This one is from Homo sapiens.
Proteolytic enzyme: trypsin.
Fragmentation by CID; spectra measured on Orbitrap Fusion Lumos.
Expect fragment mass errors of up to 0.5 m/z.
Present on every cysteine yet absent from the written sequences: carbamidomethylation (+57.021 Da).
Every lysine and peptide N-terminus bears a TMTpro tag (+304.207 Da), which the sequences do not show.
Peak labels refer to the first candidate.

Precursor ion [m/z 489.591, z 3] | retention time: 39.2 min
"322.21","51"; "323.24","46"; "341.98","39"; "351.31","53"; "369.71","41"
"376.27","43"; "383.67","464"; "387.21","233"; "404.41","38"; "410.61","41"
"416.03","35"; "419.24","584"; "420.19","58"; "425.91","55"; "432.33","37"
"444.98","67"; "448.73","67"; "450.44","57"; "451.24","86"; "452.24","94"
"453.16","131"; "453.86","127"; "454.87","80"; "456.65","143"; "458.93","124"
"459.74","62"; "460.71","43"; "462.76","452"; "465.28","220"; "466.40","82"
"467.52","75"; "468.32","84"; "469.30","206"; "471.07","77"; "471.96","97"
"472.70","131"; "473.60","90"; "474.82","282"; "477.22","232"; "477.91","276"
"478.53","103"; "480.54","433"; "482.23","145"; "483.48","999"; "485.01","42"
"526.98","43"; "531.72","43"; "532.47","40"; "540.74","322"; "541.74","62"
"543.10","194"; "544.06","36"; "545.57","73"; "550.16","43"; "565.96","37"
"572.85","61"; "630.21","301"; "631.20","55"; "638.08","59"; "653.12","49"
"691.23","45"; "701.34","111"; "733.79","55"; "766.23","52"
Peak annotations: {"387.21": "y3", "630.21": "y6", "701.34": "y7", "452.24": "b1", "383.67": "b4^2+", "419.24": "b5^2+", "462.76": "b6^2+", "540.74": "b8^2+", "453.86": "b6-H2O^2+", "482.23": "b7-H2O^2+", "483.48": "precursor-H2O^3+", "631.20": "y6 isotope"}
Best match: M[+15.9949]SNLASGVPDR, 99%
PTMs: oxidation on M1 | Molecular formula: C54[13C]7H104N16[15N]2O21S | Explained intensity: 45% | Cleavages seen: 5 of 10 | Stretches of unproven order: S2-L4, G7-V8, P9-R11